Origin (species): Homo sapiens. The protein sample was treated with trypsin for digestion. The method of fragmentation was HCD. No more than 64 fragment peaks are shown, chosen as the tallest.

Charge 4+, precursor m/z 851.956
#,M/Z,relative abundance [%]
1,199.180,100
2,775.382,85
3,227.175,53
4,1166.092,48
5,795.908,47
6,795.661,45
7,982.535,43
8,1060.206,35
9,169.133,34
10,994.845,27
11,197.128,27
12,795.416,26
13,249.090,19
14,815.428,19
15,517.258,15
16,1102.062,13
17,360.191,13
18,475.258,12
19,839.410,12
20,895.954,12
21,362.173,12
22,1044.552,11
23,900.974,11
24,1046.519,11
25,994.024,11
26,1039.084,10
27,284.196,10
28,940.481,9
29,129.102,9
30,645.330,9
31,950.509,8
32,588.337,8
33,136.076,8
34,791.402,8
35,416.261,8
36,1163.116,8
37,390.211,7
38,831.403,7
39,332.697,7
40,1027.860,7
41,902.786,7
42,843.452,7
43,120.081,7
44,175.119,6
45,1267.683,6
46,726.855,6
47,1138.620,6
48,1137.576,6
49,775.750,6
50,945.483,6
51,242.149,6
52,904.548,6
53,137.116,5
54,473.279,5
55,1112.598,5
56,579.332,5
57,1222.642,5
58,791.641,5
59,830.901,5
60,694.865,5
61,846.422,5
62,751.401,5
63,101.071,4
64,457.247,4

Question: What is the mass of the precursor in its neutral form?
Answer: Multiplying (m/z − 1.00728) by 4 gives a neutral mass of 3403.795 Da.

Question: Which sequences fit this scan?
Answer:
1. LLPVYLNC(+57.02)VLKSDVLQPGAEVTTDDRAYVR - 0.99

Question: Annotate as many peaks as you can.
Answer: {"imm(Q)": 101.071, "imm(Y)": 136.076, "PV-28 internal": 169.133, "y1": 175.119, "PV internal": 197.128, "a2": 199.180, "b2": 227.175, "LQ internal": 242.149, "y5^2": 332.697, "PVY internal": 360.191, "y6^2": 390.211, "y14^3": 517.258, "y13^2": 726.855, "y14^2": 775.382, "y15-17^2": 830.901, "y15-17^2 13C": 831.403, "y15^2": 839.410, "y16^2": 895.954, "y24^3": 902.786, "y25^3": 940.481, "y17^2": 945.483, "y27^3": 1027.860, "y19^2": 1046.519, "y28^3": 1060.206}